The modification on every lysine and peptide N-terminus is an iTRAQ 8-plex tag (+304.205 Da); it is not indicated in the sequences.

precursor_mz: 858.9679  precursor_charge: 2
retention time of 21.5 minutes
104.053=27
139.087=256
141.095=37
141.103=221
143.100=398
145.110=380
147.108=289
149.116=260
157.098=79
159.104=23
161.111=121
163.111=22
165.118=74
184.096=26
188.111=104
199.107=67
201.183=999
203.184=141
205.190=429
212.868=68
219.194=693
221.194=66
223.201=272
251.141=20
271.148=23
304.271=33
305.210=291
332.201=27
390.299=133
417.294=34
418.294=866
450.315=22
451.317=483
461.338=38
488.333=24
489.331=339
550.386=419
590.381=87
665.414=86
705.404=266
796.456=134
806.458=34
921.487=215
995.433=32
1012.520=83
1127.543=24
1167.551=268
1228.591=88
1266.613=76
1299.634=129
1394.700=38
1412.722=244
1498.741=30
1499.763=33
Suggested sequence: LATDTDMDVK - 0.99
Mods: only the fixed ones; Monoisotopic mass: 1715.9225 Da; Precursor error: -0.7 ppm; Intensity explained: 42%; Bond coverage: 9 of 9; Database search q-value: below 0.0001
Peak identities:
immonium M: 104.053
cleaved tag: 305.210
a1: 390.299
b1: 418.294
y1: 451.317
a2: 461.338
b2: 489.331
y2: 550.386
b3: 590.381
y3: 665.414
b4: 705.404
y4: 796.456
b5: 806.458
b6: 921.487
y6: 1012.520
y7: 1127.543
b8: 1167.551
y8: 1228.591
b9: 1266.613
y9: 1299.634

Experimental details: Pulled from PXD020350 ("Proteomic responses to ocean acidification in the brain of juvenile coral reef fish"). The sample is from Acanthochromis polyacanthus. The sample: material: whole brain; time: juvenile, 5 weeks old; extract: protein, tryptic peptides, SCX fractionated; mixed channels: control and elevated CO2 (short-term, long-term, inter-generational) for sensitive and tolerant parental phenotypes. Proteins were digested with trypsin. Note that the instrument was Q Exactive HF.